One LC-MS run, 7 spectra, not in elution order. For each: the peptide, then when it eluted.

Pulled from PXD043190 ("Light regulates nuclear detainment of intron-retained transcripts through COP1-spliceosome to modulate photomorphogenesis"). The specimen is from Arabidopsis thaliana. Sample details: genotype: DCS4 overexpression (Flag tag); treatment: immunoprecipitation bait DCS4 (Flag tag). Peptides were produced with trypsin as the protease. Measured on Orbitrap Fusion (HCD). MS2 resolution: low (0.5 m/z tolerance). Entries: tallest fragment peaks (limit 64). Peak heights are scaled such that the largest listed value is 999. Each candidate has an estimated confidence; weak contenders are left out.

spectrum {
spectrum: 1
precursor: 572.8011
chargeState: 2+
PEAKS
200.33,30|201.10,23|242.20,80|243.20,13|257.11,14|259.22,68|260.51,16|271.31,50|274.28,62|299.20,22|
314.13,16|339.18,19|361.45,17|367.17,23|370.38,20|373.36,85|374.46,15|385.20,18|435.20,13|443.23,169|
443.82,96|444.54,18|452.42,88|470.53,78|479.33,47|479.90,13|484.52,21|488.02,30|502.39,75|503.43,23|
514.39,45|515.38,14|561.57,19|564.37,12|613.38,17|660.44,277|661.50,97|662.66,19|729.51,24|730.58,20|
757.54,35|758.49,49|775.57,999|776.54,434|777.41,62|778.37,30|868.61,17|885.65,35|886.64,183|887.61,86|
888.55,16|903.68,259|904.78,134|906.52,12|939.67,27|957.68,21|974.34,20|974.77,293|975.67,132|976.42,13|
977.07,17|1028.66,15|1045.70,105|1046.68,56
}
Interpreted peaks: 775.57 -> y7, 903.68 -> y8, 370.38 -> b3, 484.52 -> b4, 514.39 -> y5-18, 757.54 -> y7-18, 758.49 -> y7-17, 886.64 -> y8-17, 776.54 -> y7 M+1, 887.61 -> y8-17 M+1, 904.78 -> y8 M+1
Call: KIQNEASNLQ
Confidence: very likely, 95%
Recorded at 26.9 min

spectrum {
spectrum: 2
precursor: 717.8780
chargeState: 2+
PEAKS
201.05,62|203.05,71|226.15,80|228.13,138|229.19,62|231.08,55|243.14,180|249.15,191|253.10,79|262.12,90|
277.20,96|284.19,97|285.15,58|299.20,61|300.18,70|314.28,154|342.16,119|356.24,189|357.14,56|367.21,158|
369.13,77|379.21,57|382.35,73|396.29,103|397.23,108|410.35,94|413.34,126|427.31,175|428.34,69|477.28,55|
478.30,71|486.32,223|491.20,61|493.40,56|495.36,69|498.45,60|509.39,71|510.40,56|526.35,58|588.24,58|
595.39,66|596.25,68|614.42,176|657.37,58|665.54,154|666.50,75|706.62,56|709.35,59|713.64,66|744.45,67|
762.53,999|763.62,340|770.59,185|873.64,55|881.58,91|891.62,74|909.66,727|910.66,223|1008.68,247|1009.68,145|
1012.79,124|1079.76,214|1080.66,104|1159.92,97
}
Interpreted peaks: 253.10 -> y2, 367.21 -> y4, 495.36 -> y5, 665.54 -> y7, 762.53 -> y8, 909.66 -> y9, 1008.68 -> y10, 1079.76 -> y11, 228.13 -> b2, 356.24 -> b3, 427.31 -> b4, 526.35 -> b5, 770.59 -> b7, 477.28 -> y5-18, 478.30 -> y5-17, 891.62 -> y9-18, 410.35 -> b4-17, 509.39 -> b5-17, 498.45 -> a5, 357.14 -> b3 M+1, 428.34 -> b4 M+1, 666.50 -> y7 M+1, 763.62 -> y8 M+1, 910.66 -> y9 M+1, 1009.68 -> y10 M+1, 1080.66 -> y11 M+1
Call: INQAVFPGLQGGPH
Confidence: near certain, 99%
Recorded at 50.6 min

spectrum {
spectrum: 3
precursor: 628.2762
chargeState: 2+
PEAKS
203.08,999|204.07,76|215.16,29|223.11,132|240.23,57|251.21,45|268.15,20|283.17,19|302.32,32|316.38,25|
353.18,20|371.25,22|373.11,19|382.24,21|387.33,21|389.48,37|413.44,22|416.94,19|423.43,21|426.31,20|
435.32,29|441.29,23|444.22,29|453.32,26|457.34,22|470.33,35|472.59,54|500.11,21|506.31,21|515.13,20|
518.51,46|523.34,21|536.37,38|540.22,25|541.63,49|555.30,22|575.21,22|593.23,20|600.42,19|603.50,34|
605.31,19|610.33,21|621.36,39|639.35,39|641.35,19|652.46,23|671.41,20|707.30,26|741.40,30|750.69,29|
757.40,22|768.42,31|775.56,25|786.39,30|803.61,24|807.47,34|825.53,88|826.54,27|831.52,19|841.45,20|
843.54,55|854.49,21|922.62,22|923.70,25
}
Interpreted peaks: 203.08 -> y2, 316.38 -> y3, 413.44 -> y4, 470.33 -> y5, 251.21 -> b2, 639.35 -> b6, 786.39 -> b7, 843.54 -> b8, 435.32 -> b4-18, 621.36 -> b6-18, 768.42 -> b7-18, 825.53 -> b8-18, 223.11 -> a2, 826.54 -> b8-18 M+1
Call: SYSDEGFGPIPS
Confidence: near certain, 99%
Recorded at 54.5 min

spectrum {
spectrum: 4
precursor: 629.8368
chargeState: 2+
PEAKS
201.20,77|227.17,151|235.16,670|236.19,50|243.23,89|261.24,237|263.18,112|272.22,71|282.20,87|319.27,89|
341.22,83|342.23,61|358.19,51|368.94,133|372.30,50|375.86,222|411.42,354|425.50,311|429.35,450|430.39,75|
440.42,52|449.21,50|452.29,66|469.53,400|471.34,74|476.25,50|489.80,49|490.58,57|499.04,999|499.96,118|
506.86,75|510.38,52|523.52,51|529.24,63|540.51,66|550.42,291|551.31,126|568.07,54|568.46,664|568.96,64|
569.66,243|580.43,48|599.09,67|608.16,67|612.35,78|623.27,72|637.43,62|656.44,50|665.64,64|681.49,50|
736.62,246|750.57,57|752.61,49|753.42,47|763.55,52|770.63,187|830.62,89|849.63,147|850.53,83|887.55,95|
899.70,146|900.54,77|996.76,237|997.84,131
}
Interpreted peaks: 261.24 -> y2, 429.35 -> y4, 656.44 -> y6, 770.63 -> y7, 899.70 -> y8, 996.76 -> y9, 499.04 -> y9(2+), 580.43 -> y10(2+), 263.18 -> b2, 830.62 -> b7, 243.23 -> y2-18, 411.42 -> y4-18, 510.38 -> y5-18, 752.61 -> y7-18, 471.34 -> b4-18, 235.16 -> a2, 430.39 -> y4 M+1, 900.54 -> y8 M+1, 997.84 -> y9 M+1
Call: VYPENKVPALE
Confidence: near certain, 99%
Recorded at 41.5 min

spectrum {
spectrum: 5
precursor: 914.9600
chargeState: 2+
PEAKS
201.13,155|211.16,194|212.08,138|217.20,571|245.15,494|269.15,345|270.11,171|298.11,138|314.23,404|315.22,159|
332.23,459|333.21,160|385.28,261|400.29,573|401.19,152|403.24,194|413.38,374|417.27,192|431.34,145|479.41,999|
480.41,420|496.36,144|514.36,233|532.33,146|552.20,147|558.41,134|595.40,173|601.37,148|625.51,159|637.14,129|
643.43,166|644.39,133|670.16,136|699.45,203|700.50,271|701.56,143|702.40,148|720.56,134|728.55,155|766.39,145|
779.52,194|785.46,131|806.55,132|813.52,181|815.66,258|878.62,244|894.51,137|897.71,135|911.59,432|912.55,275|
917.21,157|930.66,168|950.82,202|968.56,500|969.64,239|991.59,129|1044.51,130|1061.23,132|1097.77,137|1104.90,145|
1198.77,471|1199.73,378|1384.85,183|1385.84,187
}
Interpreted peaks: 269.15 -> y2, 479.41 -> y4, 699.45 -> y6, 911.59 -> y8, 968.56 -> y9, 1198.77 -> y11, 1384.85 -> y13, 766.39 -> y14(2+), 201.13 -> b2, 298.11 -> b3, 532.33 -> b5, 514.36 -> b5-18, 417.27 -> a4, 480.41 -> y4 M+1, 912.55 -> y8 M+1, 969.64 -> y9 M+1, 1199.73 -> y11 M+1, 1385.84 -> y13 M+1
Call: SLPFSVTEGPDGYPLIH
Confidence: near certain, 99%
Recorded at 67.3 min

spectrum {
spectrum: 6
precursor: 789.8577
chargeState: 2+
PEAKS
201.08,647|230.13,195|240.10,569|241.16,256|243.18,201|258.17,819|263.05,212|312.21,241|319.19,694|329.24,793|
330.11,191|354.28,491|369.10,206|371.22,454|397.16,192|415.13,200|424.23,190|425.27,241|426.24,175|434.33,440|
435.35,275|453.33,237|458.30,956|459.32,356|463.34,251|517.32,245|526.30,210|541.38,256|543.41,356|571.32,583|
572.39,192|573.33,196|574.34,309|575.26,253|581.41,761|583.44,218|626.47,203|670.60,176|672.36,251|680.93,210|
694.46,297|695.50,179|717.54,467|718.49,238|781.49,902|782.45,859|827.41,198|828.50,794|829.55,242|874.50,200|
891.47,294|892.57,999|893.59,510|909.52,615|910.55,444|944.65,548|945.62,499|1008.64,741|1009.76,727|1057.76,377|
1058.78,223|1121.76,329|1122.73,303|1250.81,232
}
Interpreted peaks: 319.19 -> y2, 434.33 -> y3, 581.41 -> y4, 694.46 -> y5, 781.49 -> y6, 909.52 -> y7, 1008.64 -> y8, 1121.76 -> y9, 1250.81 -> y10, 201.08 -> b2, 329.24 -> b3, 458.30 -> b4, 571.32 -> b5, 670.60 -> b6, 891.47 -> y7-18, 312.21 -> b3-17, 459.32 -> b4 M+1, 572.39 -> b5 M+1, 910.55 -> y7 M+1
Call: AEQELVQSLM(+15.99)DYH
Confidence: near certain, 99%
Recorded at 50.1 min

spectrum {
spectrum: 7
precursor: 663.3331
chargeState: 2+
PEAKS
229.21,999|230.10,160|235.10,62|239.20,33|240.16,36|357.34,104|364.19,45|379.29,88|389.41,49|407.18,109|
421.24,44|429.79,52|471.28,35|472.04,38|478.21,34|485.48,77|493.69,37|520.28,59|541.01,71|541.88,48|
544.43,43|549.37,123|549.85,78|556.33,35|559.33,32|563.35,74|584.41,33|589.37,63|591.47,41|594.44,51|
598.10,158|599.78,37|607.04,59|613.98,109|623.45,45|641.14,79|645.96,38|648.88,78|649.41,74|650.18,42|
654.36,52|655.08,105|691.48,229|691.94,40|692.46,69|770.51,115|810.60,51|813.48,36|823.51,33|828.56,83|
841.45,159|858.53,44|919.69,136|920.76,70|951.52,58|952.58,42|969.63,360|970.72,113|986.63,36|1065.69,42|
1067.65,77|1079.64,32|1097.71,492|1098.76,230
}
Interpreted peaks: 229.21 -> y2, 357.34 -> y3, 485.48 -> y4, 556.33 -> y5, 919.69 -> y8, 407.18 -> b4, 770.51 -> b7, 841.45 -> b8, 969.63 -> b9, 1097.71 -> b10, 549.37 -> b10(2+), 598.10 -> b11(2+), 389.41 -> b4-18, 623.45 -> b6-18, 823.51 -> b8-18, 951.52 -> b9-18, 1079.64 -> b10-18, 379.29 -> a4, 920.76 -> y8 M+1, 970.72 -> b9 M+1, 1098.76 -> b10 M+1
Call: GPDHPHEAQKPL
Confidence: near certain, 99%
Recorded at 20.6 min